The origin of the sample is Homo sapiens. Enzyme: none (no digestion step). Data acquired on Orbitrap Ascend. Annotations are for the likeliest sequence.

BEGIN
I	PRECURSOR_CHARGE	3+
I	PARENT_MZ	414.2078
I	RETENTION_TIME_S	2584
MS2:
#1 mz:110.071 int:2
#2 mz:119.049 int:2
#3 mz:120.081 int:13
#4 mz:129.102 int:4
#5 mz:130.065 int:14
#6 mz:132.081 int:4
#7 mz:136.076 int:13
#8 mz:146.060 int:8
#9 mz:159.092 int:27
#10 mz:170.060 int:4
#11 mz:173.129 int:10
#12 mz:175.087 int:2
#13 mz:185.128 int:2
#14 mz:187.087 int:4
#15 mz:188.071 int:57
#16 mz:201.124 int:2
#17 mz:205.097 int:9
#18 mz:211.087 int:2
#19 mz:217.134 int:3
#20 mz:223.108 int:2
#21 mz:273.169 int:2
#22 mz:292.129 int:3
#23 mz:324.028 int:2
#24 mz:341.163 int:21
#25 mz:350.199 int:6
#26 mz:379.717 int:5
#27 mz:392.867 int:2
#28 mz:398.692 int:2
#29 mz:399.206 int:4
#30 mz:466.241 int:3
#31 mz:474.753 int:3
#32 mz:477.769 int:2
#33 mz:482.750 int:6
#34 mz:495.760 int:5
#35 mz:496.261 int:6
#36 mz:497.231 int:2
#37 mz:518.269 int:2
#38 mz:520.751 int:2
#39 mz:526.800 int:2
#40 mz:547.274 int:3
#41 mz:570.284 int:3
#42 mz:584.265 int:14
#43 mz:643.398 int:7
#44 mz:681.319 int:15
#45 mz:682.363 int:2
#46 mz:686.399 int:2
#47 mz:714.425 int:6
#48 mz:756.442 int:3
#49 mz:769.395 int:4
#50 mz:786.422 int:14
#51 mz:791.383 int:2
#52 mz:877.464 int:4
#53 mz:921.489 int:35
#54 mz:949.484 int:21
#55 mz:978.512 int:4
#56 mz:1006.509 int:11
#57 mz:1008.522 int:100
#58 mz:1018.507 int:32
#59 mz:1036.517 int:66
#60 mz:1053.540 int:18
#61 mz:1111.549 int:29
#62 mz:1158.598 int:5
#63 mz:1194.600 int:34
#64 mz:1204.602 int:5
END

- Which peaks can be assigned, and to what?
  y1 +W (205.097) | y2 +S (292.129) | y8^2 (520.751) | y9^2 +V (570.284) | b2 +TV (201.124) | b6^2 (350.199) | b7 +S (786.422) | b8 +Y (949.484) | b9 +S (1036.517) | y1-H2O (187.087) | b6-NH3 (682.363) | b7-NH3 (769.395) | b8-H2O^2 (466.241) | b9-H2O (1018.507) | a2 (173.129) | a8 (921.489) | a9 (1008.522) | Imm-Y (136.076) | Imm-W (159.092)

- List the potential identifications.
  TVRGERSYSW
Reliability: 0.99
Lower-ranked matches: n/a

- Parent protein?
  Microtubule-associated protein RP/EB family member 2 (MAPRE2, Q15555), residues 33 to 42.

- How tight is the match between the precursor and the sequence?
  The deviation from the calculated m/z of 414.2072 is +1.6 ppm.

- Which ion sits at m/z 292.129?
  Peak m/z 292.129 -> y2: the last 2 residues (SW), charge 1+.

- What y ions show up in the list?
  y1, y2, y8 and y9.